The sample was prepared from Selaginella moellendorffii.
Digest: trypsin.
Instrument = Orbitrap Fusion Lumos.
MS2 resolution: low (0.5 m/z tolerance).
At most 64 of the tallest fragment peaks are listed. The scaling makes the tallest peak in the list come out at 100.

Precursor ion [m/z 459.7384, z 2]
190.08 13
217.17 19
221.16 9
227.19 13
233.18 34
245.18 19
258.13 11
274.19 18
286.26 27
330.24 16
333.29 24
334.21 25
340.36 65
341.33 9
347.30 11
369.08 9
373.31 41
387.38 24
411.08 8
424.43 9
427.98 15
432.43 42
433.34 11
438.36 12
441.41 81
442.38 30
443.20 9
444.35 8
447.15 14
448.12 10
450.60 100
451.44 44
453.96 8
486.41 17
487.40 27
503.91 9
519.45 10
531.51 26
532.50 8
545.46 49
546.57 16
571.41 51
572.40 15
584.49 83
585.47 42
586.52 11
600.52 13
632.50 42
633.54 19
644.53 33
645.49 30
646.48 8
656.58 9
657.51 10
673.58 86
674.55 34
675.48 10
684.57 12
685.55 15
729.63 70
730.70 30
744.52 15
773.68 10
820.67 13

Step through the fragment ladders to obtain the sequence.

Precursor at m/z 459.7384 and 2+, hence neutral mass 917.462 Da.

Stepping through the y ions from the C-terminus, beginning from water plus a proton (19.018):
y2 274.19: +255.17 = a gap (could be R + V, in either order)
y3 373.31: +99.12 = V
y4 487.40: +114.09 = N
y5 600.52: +113.12 = L/I
y6 729.63: +129.11 = E
Final y -> MH+: 188.84 = a gap, left open

Here is the b series, read from the N-terminus and starting from a proton (1.007):
b 190.08: +189.07 = a gap, left open
b 432.43: +242.35 = a gap (could be E + L/I, or K/Q + N, in either order)
b 744.52: +312.09 = a mass that would fit R + R
End of the b ladder to MH+ - H2O: 155.94 = R

From b 744.52, y 274.19 and the neutral mass: 99.23 = V

Reading, N- to C-terminus: {189.07}ELNVVR (unresolved stretches are given as masses). L = Leu or Ile.

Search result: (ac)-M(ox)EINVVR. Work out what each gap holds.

(ac)-M(ox) weighs 189.046, for the gap of 189.07.
Its calculated mass is 917.464 Da, and the precursor gives 917.462.

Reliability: confident, 98%
Interpreted peaks:
precursor-H2O++	450.60
y6	729.63
b3	432.43
y3	373.31
y6 isotope	730.70
y4	487.40
y2	274.19
b6	744.52
b1	190.08
y5	600.52
b3 isotope	433.34